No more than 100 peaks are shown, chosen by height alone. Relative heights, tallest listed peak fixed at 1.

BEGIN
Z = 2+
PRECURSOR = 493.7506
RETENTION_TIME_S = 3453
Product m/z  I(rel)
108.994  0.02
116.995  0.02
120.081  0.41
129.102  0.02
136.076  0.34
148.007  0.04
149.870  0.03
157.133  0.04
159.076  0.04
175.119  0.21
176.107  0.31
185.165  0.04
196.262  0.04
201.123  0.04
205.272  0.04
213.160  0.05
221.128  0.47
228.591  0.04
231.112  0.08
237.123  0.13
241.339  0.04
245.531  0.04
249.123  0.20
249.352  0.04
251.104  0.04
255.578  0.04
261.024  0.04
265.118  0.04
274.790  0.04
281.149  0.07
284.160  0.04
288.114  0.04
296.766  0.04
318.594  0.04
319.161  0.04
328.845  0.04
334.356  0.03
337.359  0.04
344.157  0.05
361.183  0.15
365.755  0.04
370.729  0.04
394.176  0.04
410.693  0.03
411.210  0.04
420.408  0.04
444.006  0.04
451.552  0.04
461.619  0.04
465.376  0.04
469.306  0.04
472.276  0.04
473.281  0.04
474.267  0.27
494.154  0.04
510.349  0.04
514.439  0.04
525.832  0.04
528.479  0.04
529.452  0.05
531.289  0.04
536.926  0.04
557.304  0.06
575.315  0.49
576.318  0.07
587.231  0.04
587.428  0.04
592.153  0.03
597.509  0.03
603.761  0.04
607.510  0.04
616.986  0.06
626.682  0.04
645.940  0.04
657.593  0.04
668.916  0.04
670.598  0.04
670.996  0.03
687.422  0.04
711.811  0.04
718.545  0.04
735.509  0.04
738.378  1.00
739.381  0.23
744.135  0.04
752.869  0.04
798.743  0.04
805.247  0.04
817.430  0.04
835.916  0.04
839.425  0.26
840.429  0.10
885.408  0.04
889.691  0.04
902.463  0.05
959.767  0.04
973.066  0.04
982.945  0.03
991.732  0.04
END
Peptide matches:
1) FTYTIADR (99%)
PTMs: none
Molecular formula: C45H67N11O14
Monoisotopic mass: 985.4869 Da
Precursor error: -0.3 ppm
Matched intensity: 58%
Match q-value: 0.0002
Taxon: Chlamydomonas reinhardtii
Neutral mass: 985.487 Da
Annotation:
- 175.119: y1
- 361.183: y3
- 474.267: y4
- 575.315: y5
- 738.378: y6
- 839.425: y7
- 249.123: b2
- 344.157: y3-NH3
- 557.304: y5-H2O
- 411.210: y7-H2O++
- 231.112: b2-H2O
- 394.176: b3-H2O
- 221.128: a2
- 237.123: TY-CO internal
- 265.118: TY internal
- 120.081: immonium F
- 136.076: immonium Y
- 576.318: y5 isotope
- 739.381: y6 isotope
- 840.429: y7 isotope

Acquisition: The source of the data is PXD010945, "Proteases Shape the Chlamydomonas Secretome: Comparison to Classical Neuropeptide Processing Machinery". Sampled organism(s): Chlamydomonas reinhardtii. Conditions of this sample: material: soluble secretome of mating gametes; extract: SDS-PAGE gel slice, tryptic digest. The peptides result from digestion with trypsin. What were the spectra measured on? Orbitrap Fusion.